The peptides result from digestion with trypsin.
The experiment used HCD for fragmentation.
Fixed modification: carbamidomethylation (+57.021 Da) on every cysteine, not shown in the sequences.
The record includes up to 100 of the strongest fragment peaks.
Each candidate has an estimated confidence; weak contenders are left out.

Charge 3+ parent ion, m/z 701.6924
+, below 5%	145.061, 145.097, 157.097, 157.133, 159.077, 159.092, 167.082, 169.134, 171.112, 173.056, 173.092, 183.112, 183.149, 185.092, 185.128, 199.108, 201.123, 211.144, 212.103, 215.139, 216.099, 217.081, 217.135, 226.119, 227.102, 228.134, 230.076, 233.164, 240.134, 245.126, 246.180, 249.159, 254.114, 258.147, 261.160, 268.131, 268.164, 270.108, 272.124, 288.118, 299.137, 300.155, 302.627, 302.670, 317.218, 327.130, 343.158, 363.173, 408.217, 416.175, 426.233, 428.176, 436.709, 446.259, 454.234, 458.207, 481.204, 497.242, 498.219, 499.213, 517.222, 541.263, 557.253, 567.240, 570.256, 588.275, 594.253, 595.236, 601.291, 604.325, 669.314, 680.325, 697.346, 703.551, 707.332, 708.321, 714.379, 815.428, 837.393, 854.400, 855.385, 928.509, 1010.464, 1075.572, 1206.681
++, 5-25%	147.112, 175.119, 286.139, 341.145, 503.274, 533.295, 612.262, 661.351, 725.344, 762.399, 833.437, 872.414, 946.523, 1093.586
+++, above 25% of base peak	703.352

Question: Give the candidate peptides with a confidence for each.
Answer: DGIPSSPENIFLATGASEAVK
Match probability: 99%
Alternative assignments: none close

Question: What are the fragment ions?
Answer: 147.112 is y1, 246.180 is y2, 317.218 is y3, 446.259 is y4, 533.295 is y5, 604.325 is y6, 302.670 is y6²⁺, 661.351 is y7, 762.399 is y8, 833.437 is y9, 946.523 is y10, 1093.586 is y11, 1206.681 is y12, 173.056 is b2, 286.139 is b3, 557.253 is b6, 1010.464 is b10, 815.428 is y9-H2O, 408.217 is y9-H2O²⁺, 928.509 is y10-H2O, 1075.572 is y11-H2O, 268.131 is b3-H2O, 145.061 is a2, 258.147 is a3, 216.099 is int GAS, 254.114 is int PSS-H2O, 268.164 is int GIP, 270.108 is int ASE-H2O, 272.124 is int PSS, 288.118 is int ASE, 300.155 is int EAV, 341.145 is int PEN, 428.176 is int SPEN, 498.219 is int PSSPE, 612.262 is int PSSPEN, 714.379 is int PENIFL

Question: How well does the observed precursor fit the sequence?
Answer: theoretical_mz=701.6917; error=+1.0 ppm.

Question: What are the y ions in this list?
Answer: y1, y2, y3, y4, y5, y6, y7, y8, y9, y10, y11 and y12.

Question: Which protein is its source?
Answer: alanine transaminase (EmuJ_000475400, A0A068Y5S3), residues 151 to 171.